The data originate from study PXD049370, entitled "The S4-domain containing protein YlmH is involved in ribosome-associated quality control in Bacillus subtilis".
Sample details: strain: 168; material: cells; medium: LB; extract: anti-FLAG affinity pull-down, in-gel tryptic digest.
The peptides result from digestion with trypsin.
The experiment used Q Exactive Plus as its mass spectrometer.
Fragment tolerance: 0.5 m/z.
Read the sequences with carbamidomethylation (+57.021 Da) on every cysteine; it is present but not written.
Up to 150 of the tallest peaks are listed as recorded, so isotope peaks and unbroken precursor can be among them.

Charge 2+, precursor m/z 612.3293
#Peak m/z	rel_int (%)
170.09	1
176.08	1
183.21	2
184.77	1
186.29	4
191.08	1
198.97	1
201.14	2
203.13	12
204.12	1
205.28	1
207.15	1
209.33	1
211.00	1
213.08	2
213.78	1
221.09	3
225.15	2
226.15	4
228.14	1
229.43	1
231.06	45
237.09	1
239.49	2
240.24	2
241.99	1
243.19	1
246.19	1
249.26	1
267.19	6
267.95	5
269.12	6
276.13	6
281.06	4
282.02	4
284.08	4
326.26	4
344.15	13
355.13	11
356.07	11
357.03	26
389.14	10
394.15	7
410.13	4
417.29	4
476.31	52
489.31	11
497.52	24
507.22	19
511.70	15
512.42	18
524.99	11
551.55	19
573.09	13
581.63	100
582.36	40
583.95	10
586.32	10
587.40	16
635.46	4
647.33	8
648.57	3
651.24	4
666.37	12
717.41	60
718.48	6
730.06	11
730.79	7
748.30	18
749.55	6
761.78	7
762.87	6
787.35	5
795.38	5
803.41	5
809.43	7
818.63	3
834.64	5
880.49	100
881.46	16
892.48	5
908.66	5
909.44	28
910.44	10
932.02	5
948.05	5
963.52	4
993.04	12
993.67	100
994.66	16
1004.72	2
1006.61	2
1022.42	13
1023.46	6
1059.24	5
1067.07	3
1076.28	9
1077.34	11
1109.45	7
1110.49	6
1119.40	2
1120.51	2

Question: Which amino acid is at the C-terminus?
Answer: K, lysine.

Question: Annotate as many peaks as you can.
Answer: a2 (203.13); b2-H2O (213.08); b2 (231.06); y2 (276.13); b3-H2O (326.26); b3 (344.15); y3 (389.14); y4 (476.31); b4-H2O (489.31); y8²⁺ (497.52); b4 (507.22); y5-H2O (586.32); y6 (717.41); y6 M+1 (718.48); b6 (748.30); y7 (880.49); y7 M+1 (881.46); y8 (993.67); y8 M+1 (994.66)

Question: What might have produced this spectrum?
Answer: TEIYLQSIEK
ID confidence: 0.99

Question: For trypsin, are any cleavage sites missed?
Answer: Missed cleavages: none.

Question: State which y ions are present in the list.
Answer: y2, y3, y4, y6, y7 and y8.